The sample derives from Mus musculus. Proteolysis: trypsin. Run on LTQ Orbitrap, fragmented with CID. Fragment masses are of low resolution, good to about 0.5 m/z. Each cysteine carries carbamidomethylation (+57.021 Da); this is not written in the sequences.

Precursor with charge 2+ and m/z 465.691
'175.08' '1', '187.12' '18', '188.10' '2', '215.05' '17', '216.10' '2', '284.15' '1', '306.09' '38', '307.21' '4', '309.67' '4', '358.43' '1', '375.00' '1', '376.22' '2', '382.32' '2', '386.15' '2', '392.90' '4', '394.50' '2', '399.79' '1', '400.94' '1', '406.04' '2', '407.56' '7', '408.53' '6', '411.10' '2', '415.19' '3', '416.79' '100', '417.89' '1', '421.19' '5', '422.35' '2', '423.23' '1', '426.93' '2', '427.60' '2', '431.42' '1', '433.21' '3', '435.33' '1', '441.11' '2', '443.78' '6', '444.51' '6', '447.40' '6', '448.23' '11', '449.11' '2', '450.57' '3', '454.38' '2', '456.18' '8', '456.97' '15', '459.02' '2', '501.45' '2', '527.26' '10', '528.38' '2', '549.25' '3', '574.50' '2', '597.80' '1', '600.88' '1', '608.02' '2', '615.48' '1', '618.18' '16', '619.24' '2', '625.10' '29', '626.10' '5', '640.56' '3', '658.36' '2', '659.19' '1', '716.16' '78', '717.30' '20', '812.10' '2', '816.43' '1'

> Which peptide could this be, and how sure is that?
{"TLS[Phospho]QDMR": "99%"}

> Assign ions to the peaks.
306.09 [y2], 421.19 [y3], 549.25 [y4], 716.16 [y5], 415.19 [y6²⁺], 215.05 [b2], 625.10 [b5], 618.18 [y5-H3PO4], 309.67 [y5-H3PO4²⁺], 284.15 [b3-H3PO4], 527.26 [b5-H3PO4], 187.12 [a2], 416.79 [prec-H3PO4²⁺], 422.35 [y3 M+1], 528.38 [b5-H3PO4 M+1], 619.24 [y5-H3PO4 M+1], 626.10 [b5 M+1], 717.30 [y5 M+1]